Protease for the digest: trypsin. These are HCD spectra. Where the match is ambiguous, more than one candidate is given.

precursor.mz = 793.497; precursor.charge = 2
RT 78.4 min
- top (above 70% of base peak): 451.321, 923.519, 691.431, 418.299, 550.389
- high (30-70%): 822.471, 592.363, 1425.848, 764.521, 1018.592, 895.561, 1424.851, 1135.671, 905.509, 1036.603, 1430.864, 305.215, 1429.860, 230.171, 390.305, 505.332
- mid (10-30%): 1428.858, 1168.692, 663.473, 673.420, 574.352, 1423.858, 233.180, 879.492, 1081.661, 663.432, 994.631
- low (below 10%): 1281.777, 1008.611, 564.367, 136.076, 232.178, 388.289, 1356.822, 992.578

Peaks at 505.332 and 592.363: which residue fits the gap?
The distance between the peaks is 87.031, which fits the residue mass of serine (S), 87.032.

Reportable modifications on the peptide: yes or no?
Yes, this peptide carries a TMTpro tag on the N-terminus and a TMTpro tag on K9.

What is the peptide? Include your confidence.
(tmtpro)-LSSVMTIVK(tmtpro)
Reliability: confident, 99%
Runners-up: none close

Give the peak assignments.
* 305.215 = tag ion
* 390.305 = a1
* 418.299 = b1
* 451.321 = y1
* 505.332 = b2
* 550.389 = y2
* 564.367 = a3
* 574.352 = b3-18
* 592.363 = b3
* 663.432 = a4
* 663.473 = y3
* 673.420 = b4-18
* 691.431 = b4
* 764.521 = y4
* 822.471 = b5
* 895.561 = y5
* 905.509 = b6-18
* 923.519 = b6
* 994.631 = y6
* 1008.611 = a7
* 1018.592 = b7-18
* 1036.603 = b7
* 1081.661 = y7
* 1135.671 = b8
* 1168.692 = y8